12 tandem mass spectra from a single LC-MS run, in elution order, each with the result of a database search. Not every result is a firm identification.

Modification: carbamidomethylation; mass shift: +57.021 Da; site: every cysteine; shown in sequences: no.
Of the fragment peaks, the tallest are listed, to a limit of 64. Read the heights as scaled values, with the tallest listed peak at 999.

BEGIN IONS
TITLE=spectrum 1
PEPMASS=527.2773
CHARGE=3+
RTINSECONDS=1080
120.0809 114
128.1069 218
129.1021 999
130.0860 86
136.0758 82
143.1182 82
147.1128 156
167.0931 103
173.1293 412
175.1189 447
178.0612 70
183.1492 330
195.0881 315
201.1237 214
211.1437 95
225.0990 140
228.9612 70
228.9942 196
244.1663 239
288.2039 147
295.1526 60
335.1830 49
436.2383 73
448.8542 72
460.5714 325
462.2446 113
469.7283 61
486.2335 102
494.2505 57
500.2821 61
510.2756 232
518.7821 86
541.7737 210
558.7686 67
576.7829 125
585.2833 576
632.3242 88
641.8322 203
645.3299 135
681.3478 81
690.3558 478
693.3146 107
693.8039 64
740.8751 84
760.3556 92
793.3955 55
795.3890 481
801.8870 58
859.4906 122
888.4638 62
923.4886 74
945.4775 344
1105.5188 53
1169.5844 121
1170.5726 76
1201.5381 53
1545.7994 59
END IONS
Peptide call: VTPISHGKDNNQ(deam)IR (0.45) or VTPISHGKDN(deam)NQIR (0.25) or VTPISHGKDNN(deam)QIR (0.25)
Ions assigned under the best match: a2+ = 173.1293, y1+ = 175.1189, b2+ = 201.1237, y2+ = 288.2039, y12+++ = 460.5714, y9++ = 541.7737, y10-NH3++ = 576.7829, y10++ = 585.2833, y11++ = 641.8322, y5+ = 645.3299, y12-H2O++ = 681.3478, y12++ = 690.3558, y13++ = 740.8751, y6+ = 760.3556, y7+ = 888.4638, y8+ = 945.4775, y10+ = 1169.5844

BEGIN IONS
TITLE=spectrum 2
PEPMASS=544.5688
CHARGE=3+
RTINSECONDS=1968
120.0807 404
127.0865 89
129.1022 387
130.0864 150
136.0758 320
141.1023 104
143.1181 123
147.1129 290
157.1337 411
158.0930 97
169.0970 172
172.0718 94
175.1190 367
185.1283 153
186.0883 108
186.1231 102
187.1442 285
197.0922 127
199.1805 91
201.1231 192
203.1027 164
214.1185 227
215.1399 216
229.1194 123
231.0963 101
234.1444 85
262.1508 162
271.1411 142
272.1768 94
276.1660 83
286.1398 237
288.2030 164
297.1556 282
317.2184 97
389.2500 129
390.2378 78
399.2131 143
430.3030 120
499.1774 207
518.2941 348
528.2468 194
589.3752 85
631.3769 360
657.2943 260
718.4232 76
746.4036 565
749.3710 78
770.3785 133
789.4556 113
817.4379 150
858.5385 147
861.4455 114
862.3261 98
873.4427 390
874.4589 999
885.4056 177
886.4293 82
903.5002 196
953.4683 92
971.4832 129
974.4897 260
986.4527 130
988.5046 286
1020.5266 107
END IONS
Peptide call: PGDNDFTDLEEHSR (0.99)
Chemical formula: C67H98N20O28; Bond coverage: 9 of 13; Residues whose order the peaks leave open: P1-D5
Ions assigned: imm(F) = 120.0807, a2+ = 127.0865, y1-NH3+ = 158.0930, y1+ = 175.1190, y2+ = 262.1508, y3+ = 399.2131, b5+ = 499.1774, y4+ = 528.2468, y5+ = 657.2943, y6+ = 770.3785, b8+ = 862.3261, y7+ = 885.4056, y8+ = 986.4527

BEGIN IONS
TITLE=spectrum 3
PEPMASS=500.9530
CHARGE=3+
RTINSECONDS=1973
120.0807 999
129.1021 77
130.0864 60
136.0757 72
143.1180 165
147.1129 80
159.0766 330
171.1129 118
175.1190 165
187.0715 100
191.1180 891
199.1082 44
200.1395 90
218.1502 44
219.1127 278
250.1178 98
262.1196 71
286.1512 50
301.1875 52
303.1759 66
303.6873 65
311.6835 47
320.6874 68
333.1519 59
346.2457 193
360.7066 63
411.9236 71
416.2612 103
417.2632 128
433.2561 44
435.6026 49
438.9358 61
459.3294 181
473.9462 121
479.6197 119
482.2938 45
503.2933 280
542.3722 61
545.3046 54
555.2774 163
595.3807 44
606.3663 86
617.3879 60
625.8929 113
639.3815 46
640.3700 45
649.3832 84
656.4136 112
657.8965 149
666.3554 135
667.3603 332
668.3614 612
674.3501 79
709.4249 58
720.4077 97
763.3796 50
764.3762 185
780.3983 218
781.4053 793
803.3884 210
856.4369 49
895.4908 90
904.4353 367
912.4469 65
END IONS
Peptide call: DAPK(me)ELLNM(ox)IGK(me)K (0.65) or DAPKE(me)LLNM(ox)IGK(me)K (0.20)
Ions assigned under the best match: y1-H2O+ = 129.1021, y1-NH3+ = 130.0864, y1+ = 147.1129, a2+ = 159.0766, b2+ = 187.0715, y5++ = 303.6873, y3+ = 346.2457, y6++ = 360.7066, y11+++ = 438.9358, y4+ = 459.3294, parent-CH4SO+++ = 479.6197, b5+ = 555.2774, internal PK(me)ELL = 595.3807, y5+ = 606.3663, y11-CH4SO++ = 625.8929, a6+ = 640.3700, y11-NH3++ = 649.3832, y6-CH4SO+ = 656.4136, y11++ = 657.8965, b6+ = 668.3614, internal PK(me)ELLN = 709.4249, y6+ = 720.4077, b8+ = 895.4908

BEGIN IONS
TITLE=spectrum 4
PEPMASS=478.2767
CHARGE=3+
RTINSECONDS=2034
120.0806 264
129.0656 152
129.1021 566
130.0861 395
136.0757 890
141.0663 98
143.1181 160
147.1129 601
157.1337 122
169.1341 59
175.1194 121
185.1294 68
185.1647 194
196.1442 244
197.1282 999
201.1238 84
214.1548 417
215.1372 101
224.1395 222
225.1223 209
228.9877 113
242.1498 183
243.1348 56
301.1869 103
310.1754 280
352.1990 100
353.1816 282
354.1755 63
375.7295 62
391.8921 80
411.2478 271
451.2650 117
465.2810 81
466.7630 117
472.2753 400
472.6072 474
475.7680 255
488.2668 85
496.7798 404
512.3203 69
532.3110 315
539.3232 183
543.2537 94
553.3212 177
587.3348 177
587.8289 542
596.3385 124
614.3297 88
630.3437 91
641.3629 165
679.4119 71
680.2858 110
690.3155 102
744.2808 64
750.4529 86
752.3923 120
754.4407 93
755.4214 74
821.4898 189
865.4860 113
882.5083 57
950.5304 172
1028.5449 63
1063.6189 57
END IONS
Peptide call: QLQLEAAK(me)NIYK (0.85)
Chemical formula: C65H109N17O19; Bond coverage: 8 of 11; Residues whose order the peaks leave open: Q1-L2, K8-I10
Ions assigned: y1-H2O+ = 129.1021, y1-NH3+ = 130.0861, imm(Y) = 136.0757, y1+ = 147.1129, a2+ = 214.1548, internal LE-CO = 215.1372, b2-H2O+ = 224.1395, b2-NH3+ = 225.1223, b2+ = 242.1498, internal LE = 243.1348, y2+ = 310.1754, b3-H2O+ = 352.1990, b3-NH3+ = 353.1816, y6++ = 375.7295, y7++ = 411.2478, b4-H2O+ = 465.2810, y8-H2O++ = 466.7630, parent-H2O+++ = 472.2753, parent-NH3+++ = 472.6072, y8++ = 475.7680, b9-H2O++ = 496.7798, y9++ = 532.3110, b10-H2O++ = 553.3212, y10-H2O++ = 587.3348, y10-NH3++ = 587.8289, y10++ = 596.3385, y5+ = 679.4119, y6+ = 750.4529, y7+ = 821.4898, y8+ = 950.5304, y9+ = 1063.6189

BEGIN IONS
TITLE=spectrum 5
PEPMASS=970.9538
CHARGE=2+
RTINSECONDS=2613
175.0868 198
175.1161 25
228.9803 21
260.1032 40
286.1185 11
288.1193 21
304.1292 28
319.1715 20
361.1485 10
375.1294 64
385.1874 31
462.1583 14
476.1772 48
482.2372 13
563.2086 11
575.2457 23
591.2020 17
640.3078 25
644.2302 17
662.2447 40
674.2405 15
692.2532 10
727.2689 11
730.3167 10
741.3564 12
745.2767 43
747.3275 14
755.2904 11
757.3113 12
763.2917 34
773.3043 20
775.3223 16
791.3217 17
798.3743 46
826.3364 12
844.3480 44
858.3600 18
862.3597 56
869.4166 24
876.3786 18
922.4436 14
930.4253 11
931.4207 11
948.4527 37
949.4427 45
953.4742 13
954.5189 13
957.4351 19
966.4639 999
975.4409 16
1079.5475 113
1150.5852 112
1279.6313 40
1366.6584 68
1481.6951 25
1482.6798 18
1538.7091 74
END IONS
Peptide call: VTW(ox)GDSEAIPAGTGTYGSR (0.70)
Ions assigned: y1+ = 175.1161, internal W(ox)G = 260.1032, internal TW(ox)-H2O = 286.1185, internal SEA = 288.1193, internal TW(ox) = 304.1292, y3+ = 319.1715, internal TW(ox)G = 361.1485, internal W(ox)GD = 375.1294, b3-H2O+ = 385.1874, internal TW(ox)GD = 476.1772, y4+ = 482.2372, b5+ = 575.2457, y6+ = 640.3078, y7+ = 741.3564, b7-H2O+ = 773.3043, b7+ = 791.3217, y8+ = 798.3743, b8-H2O+ = 844.3480, b8+ = 862.3597, y9+ = 869.4166, y10-H2O+ = 948.4527, y10-NH3+ = 949.4427, b9-H2O+ = 957.4351, y10+ = 966.4639, b9+ = 975.4409, y11+ = 1079.5475, y12+ = 1150.5852, y13+ = 1279.6313, y14+ = 1366.6584, y15+ = 1481.6951, y16+ = 1538.7091

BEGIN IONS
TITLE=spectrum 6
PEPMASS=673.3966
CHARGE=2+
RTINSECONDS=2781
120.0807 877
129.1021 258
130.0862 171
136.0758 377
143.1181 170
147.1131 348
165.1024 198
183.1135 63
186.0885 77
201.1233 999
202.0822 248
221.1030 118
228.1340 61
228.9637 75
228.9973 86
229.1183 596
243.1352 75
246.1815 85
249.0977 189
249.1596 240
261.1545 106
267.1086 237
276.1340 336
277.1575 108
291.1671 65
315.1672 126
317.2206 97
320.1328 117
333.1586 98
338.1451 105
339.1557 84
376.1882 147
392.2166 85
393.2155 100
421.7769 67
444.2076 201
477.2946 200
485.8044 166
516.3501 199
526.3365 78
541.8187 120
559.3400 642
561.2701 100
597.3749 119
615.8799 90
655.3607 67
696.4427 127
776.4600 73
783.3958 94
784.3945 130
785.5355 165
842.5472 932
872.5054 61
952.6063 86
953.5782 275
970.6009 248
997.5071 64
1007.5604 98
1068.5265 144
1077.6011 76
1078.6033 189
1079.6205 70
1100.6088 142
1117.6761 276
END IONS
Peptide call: DIFQGLGVK(me)QVK (0.90)
Chemical formula: C62H104N16O17; Bond coverage: 8 of 11; Residues whose order the peaks leave open: L6-V8, K9-Q10
Ions assigned: imm(F) = 120.0807, y1-H2O+ = 129.1021, y1-NH3+ = 130.0862, y1+ = 147.1131, internal QG = 186.0885, a2+ = 201.1233, internal QV = 228.1340, b2+ = 229.1183, y2+ = 246.1815, internal FQ = 276.1340, internal FQG = 333.1586, b3+ = 376.1882, y8++ = 421.7769, y9-NH3++ = 477.2946, y9++ = 485.8044, y4+ = 516.3501, y10++ = 559.3400, b5+ = 561.2701, y11++ = 615.8799, y8+ = 842.5472, y9-NH3+ = 953.5782, y9+ = 970.6009, b10+ = 1100.6088, y10+ = 1117.6761

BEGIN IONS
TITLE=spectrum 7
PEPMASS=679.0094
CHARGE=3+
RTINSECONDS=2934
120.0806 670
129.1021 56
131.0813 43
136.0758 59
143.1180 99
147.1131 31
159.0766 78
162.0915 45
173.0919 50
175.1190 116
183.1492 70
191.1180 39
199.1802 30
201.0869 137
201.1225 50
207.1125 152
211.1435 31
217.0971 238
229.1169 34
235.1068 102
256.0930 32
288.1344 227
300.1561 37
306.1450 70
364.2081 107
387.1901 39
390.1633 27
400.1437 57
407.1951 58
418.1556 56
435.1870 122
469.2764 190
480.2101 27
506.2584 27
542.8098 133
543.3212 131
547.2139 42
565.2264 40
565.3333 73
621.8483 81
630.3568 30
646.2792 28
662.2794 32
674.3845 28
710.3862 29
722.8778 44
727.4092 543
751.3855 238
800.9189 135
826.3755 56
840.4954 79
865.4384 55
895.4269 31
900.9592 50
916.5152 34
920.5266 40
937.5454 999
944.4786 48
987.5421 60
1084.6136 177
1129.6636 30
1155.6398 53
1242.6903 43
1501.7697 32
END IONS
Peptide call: FSAEVGSDSAFPLPSPK(me)ER (0.65) or FSAEVGSDSAFPLPSPKE(me)R (0.20)
Ions assigned under the best match: imm(F) = 120.0806, internal SA-CO = 131.0813, internal SA = 159.0766, internal AE-CO = 173.0919, y1+ = 175.1190, internal PL-CO = 183.1492, internal AE = 201.0869, internal EV-CO = 201.1225, a2+ = 207.1125, internal PL = 211.1435, b2-H2O+ = 217.0971, internal EV = 229.1169, b2+ = 235.1068, b3-H2O+ = 288.1344, internal AEV = 300.1561, b3+ = 306.1450, y6++ = 364.2081, internal SAEV = 387.1901, a4+ = 407.1951, b4+ = 435.1870, y8++ = 469.2764, y9++ = 542.8098, y4+ = 543.3212, y11++ = 621.8483, y5+ = 630.3568, y6-NH3+ = 710.3862, y13++ = 722.8778, y6+ = 727.4092, y14++ = 751.3855, y15++ = 800.9189, y7+ = 840.4954, y16++ = 865.4384, y17++ = 900.9592, y8-NH3+ = 920.5266, y8+ = 937.5454, y18++ = 944.4786, y9+ = 1084.6136, y11+ = 1242.6903, y14+ = 1501.7697

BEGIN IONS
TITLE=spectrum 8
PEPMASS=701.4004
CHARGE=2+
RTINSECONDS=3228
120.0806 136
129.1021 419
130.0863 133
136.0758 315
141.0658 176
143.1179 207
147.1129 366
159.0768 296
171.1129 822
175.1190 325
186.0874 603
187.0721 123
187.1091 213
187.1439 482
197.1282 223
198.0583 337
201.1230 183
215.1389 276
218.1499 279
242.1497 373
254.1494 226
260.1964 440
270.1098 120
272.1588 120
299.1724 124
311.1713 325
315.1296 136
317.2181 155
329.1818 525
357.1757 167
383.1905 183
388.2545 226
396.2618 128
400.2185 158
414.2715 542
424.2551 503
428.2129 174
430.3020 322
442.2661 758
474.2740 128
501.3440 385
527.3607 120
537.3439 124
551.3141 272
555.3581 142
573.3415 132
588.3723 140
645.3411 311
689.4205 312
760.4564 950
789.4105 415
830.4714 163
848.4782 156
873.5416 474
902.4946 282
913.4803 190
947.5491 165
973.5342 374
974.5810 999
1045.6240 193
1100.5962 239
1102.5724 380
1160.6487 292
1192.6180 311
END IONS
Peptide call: LGAN(deam)ATIATSIAVAK (0.99)
Chemical formula: C61H108N16O21; Bond coverage: 13 of 14; Residues whose order the peaks leave open: L1-G2
Ions assigned: y1-H2O+ = 129.1021, y1-NH3+ = 130.0863, a2+ = 143.1179, y1+ = 147.1129, b2+ = 171.1129, y2-NH3+ = 201.1230, y2+ = 218.1499, b3+ = 242.1497, internal SIA-H2O = 254.1494, internal SIA = 272.1588, internal GAN(deam)A = 315.1296, y3+ = 317.2181, a4+ = 329.1818, b4+ = 357.1757, y4+ = 388.2545, a5+ = 400.2185, b5+ = 428.2129, y5+ = 501.3440, y6+ = 588.3723, y7+ = 689.4205, y8+ = 760.4564, y9+ = 873.5416, y10+ = 974.5810, y11+ = 1045.6240, y12+ = 1160.6487

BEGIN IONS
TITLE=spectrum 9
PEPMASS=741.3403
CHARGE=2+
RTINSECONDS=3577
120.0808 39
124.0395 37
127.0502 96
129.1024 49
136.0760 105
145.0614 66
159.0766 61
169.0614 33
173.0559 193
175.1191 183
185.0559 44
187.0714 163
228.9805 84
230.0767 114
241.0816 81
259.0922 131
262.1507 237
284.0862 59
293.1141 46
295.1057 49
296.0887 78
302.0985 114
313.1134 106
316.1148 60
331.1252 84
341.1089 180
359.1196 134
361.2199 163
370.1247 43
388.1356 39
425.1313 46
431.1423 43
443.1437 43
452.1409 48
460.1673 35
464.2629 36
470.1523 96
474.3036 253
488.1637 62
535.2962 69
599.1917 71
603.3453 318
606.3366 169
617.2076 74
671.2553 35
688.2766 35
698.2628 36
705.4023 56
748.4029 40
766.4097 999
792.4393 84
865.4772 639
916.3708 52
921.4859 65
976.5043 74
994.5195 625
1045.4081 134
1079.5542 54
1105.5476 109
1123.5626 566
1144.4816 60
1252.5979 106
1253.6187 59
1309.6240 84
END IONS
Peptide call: no reliable match

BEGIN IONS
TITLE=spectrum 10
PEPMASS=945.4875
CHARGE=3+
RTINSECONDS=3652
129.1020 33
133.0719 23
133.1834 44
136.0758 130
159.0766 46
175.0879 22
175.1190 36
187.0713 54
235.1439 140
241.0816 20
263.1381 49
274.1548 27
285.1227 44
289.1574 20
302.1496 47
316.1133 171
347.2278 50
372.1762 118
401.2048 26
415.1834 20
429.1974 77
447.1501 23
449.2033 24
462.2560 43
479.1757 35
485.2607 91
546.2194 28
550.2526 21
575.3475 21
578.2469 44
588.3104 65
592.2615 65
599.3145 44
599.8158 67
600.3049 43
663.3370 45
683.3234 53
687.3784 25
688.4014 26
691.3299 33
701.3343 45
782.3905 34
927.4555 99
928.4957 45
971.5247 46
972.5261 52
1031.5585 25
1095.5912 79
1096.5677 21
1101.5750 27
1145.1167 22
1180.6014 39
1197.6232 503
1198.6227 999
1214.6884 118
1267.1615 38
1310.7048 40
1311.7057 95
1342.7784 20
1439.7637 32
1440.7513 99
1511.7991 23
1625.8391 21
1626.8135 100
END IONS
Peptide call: IWEDVGAATSGGQAFKPTGILAGPYAVR isolated at M+2 (0.60)
Ions assigned: imm(Y) = 136.0758, y1+ = 175.1190, y5-NH3+ = 588.3104, y21++ = 1031.5585, y23++ = 1095.5912, y24++ = 1145.1167, y12+ = 1214.6884, y26++ = 1267.1615, y13+ = 1342.7784

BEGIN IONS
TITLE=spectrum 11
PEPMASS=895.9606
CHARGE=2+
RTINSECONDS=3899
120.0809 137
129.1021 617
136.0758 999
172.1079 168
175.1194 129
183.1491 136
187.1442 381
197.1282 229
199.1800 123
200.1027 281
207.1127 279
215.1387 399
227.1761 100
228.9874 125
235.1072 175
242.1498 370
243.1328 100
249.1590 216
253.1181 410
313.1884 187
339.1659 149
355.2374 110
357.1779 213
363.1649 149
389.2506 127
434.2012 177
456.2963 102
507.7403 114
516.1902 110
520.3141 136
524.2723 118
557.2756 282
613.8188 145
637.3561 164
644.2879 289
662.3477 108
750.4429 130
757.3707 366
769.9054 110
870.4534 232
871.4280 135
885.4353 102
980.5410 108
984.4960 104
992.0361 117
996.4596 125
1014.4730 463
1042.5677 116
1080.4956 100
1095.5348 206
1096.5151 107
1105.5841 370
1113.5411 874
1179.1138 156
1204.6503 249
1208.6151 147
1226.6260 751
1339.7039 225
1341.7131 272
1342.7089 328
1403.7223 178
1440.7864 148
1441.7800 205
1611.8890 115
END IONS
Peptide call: not identified

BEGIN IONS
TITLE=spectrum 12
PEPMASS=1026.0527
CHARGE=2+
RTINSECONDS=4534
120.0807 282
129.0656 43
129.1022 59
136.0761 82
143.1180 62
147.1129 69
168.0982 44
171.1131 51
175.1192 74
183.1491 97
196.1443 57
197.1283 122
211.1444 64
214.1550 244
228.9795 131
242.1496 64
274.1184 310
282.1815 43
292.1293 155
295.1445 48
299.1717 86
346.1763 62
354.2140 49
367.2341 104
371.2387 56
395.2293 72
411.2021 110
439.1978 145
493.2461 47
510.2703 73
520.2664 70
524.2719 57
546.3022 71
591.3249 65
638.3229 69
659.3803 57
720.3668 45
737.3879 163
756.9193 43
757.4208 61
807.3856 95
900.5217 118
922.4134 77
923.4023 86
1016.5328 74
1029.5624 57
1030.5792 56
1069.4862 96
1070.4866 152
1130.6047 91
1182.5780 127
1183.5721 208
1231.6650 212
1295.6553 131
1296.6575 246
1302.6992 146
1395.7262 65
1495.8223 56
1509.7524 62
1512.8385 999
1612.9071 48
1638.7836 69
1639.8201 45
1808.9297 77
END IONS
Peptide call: GSFFVPLATTEGALIASVNR isolated at M+1 (0.99)
Chemical formula: C93H148N24O28; Bond coverage: 11 of 19; Residues whose order the peaks leave open: G1-F3, P6-L7, G12-L14, A16-N19
Ions assigned: imm(F) = 120.0807, internal GA = 129.0656, y1+ = 175.1192, internal PL-CO = 183.1491, internal VP = 197.1283, internal PL = 211.1444, internal GAL = 242.1496, b3-H2O+ = 274.1184, internal PLA = 282.1815, b3+ = 292.1293, internal FF = 295.1445, a4+ = 411.2021, b4+ = 439.1978, y5+ = 546.3022, y6+ = 659.3803, y15++ = 756.9193, y15++ isotope = 757.4208, y9+ = 900.5217, parent-H2O++ = 1016.5328, y10+ = 1029.5624, y11+ = 1130.6047, y12+ = 1231.6650, y13+ = 1302.6992, y15-NH3+ = 1495.8223, y15+ = 1512.8385

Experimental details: Sample details: organism: Metallosphaera javensis and Candidatus Micrarchaeota ARM-1; material: whole cells; treatment: co-culture with symbiont ARM-1. Peptides were produced with trypsin as the protease. The measurements used Orbitrap Exploris 480 as the mass spectrometer and HCD for fragmentation.